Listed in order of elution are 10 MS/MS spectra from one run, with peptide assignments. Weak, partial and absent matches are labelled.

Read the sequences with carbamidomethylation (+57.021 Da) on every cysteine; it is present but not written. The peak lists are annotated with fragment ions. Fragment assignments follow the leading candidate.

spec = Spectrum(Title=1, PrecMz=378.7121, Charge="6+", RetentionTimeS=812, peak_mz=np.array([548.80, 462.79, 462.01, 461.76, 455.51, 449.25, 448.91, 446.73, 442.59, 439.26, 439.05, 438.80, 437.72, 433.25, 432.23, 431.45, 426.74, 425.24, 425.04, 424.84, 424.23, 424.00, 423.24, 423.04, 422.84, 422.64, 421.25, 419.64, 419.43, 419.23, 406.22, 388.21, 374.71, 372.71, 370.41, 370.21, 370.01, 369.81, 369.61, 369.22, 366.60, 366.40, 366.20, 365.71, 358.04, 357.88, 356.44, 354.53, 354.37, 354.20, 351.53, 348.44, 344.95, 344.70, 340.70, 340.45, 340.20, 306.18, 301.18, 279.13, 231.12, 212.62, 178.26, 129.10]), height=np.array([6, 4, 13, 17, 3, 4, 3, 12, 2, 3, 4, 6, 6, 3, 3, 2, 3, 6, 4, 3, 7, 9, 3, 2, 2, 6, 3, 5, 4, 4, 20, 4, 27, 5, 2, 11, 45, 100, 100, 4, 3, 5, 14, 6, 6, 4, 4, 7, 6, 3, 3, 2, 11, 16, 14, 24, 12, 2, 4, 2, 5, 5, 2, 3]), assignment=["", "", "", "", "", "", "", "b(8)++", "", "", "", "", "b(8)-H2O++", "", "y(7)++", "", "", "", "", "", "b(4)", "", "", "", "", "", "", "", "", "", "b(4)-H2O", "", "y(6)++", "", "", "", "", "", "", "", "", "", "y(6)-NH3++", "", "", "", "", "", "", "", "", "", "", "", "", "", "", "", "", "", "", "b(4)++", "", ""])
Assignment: GTKHPELEQKKKDQRAARF [60%]; or none of these [40%]

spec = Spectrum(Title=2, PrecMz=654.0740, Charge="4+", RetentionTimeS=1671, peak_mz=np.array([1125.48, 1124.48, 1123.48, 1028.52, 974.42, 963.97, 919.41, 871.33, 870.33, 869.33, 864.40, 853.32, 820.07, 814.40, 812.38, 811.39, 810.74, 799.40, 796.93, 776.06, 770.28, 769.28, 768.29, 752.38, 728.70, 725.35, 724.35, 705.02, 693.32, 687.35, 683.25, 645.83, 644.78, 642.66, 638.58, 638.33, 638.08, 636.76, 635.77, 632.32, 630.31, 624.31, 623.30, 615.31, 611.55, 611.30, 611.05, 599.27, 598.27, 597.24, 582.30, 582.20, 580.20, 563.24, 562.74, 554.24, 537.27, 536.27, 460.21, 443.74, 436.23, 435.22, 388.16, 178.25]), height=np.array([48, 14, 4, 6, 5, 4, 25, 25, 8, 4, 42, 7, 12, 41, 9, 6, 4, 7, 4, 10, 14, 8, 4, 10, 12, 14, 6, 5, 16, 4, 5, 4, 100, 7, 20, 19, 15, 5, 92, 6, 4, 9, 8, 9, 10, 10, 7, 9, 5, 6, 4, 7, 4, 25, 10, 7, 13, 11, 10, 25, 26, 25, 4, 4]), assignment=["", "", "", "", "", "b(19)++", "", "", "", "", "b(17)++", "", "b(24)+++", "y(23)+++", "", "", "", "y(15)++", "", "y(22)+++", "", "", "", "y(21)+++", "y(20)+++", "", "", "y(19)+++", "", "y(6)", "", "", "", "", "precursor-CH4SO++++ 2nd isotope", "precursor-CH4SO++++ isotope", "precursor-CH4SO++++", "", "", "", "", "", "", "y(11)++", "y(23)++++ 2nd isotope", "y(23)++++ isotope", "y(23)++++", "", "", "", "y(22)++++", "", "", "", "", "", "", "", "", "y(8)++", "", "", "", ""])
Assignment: TADAAAACKRPAAEVEDAKTM[Oxidation]IAVH [85%]; or none of these [15%]

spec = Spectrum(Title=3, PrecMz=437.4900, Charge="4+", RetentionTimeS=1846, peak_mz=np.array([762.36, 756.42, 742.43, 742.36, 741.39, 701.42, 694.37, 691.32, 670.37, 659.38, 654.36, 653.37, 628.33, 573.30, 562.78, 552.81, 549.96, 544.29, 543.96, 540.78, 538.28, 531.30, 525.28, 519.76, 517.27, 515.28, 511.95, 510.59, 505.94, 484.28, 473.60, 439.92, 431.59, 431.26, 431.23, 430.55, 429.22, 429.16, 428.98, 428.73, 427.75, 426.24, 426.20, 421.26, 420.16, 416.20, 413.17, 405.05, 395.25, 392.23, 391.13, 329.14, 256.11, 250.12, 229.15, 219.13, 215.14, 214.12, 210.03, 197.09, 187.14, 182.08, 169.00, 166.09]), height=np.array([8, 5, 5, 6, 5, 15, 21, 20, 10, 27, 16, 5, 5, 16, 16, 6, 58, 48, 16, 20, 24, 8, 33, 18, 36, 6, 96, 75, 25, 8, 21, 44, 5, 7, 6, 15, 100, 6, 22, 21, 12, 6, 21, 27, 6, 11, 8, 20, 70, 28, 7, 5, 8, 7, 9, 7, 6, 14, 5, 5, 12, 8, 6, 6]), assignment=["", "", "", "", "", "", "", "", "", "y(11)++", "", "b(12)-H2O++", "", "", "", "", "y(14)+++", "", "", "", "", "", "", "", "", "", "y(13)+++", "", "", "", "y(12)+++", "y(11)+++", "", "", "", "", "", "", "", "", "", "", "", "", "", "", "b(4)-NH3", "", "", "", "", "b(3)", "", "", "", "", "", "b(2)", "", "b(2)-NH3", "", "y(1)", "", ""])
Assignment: VNDTPAQIKDKINKY [75%]; or none of these [25%]

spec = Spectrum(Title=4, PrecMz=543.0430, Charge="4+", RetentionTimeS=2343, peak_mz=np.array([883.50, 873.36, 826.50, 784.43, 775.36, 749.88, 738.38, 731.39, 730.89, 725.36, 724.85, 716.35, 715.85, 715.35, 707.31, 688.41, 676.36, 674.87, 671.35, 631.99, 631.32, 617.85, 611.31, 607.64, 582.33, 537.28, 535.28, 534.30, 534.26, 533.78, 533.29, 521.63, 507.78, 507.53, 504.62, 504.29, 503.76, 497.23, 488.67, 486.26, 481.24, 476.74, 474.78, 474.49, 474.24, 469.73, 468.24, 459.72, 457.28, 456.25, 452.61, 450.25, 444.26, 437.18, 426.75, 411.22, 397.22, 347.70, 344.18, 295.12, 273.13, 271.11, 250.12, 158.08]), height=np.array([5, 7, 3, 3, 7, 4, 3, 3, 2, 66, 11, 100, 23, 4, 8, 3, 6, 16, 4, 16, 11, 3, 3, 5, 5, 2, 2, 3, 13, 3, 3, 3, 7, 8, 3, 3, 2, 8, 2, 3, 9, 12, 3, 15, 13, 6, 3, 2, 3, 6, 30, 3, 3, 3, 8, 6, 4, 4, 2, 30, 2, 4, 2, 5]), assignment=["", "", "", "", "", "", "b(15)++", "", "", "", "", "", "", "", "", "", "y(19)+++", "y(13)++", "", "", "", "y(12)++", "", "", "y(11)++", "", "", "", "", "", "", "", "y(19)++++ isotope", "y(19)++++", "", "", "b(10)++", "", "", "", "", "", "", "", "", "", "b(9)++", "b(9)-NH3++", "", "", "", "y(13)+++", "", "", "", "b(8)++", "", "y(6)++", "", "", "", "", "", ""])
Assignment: AAPRNDPVNAGVVVDIRPTAH [90%]

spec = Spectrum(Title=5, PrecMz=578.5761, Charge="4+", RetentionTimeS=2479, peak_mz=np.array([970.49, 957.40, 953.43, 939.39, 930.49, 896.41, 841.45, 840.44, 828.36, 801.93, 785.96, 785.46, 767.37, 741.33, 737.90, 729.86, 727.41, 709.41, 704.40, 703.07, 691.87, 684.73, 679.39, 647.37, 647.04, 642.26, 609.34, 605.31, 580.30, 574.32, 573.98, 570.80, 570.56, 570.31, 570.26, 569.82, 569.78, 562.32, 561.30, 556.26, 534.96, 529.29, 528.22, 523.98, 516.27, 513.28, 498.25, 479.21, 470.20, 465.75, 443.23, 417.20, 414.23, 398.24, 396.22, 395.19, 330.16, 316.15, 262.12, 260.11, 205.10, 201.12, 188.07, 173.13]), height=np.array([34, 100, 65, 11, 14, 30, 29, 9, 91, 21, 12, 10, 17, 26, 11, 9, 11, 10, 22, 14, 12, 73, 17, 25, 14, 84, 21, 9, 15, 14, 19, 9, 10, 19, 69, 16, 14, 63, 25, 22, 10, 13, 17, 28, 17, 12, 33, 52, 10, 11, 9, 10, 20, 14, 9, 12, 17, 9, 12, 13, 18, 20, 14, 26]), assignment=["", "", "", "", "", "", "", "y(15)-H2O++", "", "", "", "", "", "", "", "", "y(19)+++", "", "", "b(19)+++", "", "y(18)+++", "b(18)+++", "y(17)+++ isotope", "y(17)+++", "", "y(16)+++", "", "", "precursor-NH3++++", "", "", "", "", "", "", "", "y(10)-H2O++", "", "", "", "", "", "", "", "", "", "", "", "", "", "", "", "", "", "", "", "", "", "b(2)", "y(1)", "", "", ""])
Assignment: MQLIKQTRGNPNIASRVKAW [45%]; or none of these [55%]

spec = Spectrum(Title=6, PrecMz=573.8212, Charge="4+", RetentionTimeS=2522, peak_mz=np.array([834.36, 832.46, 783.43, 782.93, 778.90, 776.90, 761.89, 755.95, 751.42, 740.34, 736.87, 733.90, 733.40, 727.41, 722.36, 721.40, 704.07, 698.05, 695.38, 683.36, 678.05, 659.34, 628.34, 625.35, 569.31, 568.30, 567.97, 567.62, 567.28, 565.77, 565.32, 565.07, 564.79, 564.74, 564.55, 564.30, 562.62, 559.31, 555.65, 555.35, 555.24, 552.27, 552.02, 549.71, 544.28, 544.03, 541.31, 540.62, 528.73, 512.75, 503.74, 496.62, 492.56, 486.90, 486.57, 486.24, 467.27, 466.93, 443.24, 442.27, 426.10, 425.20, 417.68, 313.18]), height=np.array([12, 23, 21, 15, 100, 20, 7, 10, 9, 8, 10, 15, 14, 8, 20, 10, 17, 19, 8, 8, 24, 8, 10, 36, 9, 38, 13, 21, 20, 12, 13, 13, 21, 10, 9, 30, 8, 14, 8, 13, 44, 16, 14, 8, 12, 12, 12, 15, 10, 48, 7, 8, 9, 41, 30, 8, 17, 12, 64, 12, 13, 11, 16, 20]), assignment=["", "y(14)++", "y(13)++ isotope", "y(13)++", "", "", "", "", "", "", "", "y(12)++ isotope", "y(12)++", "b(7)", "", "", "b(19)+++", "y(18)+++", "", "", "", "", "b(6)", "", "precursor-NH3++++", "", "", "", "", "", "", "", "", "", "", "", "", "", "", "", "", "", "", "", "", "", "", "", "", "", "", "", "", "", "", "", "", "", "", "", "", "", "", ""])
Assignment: AKNNTVVVNEEKVKVDLTKY at M+1 [65%]; or none of these [35%]

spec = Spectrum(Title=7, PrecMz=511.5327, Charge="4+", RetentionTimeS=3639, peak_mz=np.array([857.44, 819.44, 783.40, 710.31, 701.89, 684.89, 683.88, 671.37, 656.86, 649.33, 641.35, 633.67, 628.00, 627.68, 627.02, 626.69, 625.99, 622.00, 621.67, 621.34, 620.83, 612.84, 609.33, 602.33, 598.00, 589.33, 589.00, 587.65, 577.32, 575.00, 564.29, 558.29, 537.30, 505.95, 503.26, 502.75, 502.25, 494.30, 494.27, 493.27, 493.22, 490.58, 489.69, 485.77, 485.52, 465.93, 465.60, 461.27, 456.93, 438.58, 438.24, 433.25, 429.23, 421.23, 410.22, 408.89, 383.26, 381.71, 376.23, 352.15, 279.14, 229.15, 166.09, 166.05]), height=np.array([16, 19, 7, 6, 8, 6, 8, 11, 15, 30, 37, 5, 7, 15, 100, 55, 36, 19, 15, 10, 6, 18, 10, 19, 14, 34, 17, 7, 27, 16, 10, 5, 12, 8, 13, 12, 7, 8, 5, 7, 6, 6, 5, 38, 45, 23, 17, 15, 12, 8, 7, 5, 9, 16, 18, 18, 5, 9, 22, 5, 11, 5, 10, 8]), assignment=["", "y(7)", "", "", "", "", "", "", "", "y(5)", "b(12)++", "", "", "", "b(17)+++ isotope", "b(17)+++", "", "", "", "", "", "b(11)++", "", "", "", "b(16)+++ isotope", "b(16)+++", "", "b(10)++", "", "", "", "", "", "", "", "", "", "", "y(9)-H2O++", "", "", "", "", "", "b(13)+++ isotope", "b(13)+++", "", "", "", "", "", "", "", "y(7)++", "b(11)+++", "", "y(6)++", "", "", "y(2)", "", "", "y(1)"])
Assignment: RGEQVDKINLAGIDRVIM[Oxidation] [80%]; or none of these [20%]

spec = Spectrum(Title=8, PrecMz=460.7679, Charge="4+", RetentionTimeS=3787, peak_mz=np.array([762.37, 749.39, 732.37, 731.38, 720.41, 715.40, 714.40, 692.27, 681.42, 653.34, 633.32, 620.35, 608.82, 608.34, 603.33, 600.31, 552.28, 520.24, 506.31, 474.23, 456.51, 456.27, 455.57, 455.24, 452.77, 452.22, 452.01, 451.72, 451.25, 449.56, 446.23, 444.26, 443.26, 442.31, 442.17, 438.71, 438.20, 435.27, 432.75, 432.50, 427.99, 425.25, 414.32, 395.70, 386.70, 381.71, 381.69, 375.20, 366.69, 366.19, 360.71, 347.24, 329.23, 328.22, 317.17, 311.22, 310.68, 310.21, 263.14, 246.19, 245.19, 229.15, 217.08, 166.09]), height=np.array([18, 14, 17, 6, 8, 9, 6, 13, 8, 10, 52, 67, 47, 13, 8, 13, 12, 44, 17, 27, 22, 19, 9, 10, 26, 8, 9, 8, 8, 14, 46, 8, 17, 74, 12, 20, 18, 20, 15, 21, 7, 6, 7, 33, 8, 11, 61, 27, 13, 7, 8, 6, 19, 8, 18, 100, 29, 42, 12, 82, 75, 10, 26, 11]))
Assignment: unknown

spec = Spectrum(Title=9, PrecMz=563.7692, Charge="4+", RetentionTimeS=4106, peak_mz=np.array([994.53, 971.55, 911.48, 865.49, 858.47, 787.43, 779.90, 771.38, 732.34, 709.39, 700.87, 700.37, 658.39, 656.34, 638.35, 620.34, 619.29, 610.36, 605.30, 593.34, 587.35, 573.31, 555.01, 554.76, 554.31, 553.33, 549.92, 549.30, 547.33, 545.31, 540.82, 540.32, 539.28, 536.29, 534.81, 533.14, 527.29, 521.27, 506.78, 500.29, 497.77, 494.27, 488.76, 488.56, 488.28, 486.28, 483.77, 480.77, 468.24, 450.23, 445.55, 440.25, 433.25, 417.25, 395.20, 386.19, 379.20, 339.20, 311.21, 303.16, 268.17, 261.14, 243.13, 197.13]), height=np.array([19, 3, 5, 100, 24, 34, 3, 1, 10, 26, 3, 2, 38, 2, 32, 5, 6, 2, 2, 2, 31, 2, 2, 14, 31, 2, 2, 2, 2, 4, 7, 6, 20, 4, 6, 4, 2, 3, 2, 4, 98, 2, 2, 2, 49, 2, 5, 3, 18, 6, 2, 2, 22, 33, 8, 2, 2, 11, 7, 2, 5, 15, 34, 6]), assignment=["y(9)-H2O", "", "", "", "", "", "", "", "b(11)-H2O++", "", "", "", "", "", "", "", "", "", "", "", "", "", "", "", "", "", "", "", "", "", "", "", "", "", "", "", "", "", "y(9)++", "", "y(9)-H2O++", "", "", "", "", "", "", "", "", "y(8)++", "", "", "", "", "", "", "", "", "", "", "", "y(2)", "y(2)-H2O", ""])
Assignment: NNEHTDWRWLEVSHVSEL at M+1 [35%]; or none of these [65%]

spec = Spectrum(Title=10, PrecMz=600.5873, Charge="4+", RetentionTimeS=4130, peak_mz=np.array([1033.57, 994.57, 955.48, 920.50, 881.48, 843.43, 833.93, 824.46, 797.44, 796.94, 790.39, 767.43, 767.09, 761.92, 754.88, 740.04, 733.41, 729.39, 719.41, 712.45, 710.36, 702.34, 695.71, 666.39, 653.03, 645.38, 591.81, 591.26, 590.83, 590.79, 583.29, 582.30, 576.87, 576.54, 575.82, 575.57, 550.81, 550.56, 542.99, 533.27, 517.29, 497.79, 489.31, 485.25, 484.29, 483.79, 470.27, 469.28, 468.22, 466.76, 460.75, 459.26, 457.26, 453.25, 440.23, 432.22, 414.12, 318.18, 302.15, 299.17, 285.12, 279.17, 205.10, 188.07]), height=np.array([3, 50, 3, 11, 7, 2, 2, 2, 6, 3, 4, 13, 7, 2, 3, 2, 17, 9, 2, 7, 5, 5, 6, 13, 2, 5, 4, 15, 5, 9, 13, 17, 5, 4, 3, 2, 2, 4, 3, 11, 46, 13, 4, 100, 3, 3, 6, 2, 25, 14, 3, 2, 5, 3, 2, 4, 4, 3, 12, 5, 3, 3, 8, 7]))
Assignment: unidentified

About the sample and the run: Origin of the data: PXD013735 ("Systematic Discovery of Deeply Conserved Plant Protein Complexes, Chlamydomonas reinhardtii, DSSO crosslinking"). Biological source: Chlamydomonas reinhardtii. Co-fractionation and crosslinking mass spectrometry to discover conserved protein complexes in Chlamydomonas reinhardtii. A native cell extract was separated by size exclusion chromatography. Each fraction was crosslinked with DSSO and digested with trypsin or chymotrypsin, and each digest was run twice. The digestion used chymotrypsin. Precursors were fragmented using CID; instrument: Orbitrap Fusion Lumos.